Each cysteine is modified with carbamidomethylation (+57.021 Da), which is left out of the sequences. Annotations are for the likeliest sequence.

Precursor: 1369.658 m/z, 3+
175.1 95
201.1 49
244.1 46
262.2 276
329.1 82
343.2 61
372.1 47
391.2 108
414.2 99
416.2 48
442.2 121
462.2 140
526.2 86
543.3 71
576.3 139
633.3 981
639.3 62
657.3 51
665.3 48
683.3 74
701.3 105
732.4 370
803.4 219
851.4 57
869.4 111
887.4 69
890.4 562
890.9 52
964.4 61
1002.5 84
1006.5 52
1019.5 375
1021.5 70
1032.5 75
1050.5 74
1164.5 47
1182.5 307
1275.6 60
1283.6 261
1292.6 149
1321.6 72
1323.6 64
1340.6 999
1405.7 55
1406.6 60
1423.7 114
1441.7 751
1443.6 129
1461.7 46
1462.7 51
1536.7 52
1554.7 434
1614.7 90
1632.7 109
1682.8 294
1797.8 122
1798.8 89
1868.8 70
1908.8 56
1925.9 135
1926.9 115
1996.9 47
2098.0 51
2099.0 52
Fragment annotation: -
Potential peptides: not identified
Precursor neutral mass: 4105.952 Da

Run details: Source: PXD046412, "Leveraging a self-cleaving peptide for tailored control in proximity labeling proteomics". Biological source: Homo sapiens. Experimental condition: material: cells; extract: streptavidin pull-down of biotinylated proteins. The proteins underwent trypsin digestion. Instrument: Q Exactive HF. Fragments were measured at unit resolution, so match them within 0.5 m/z.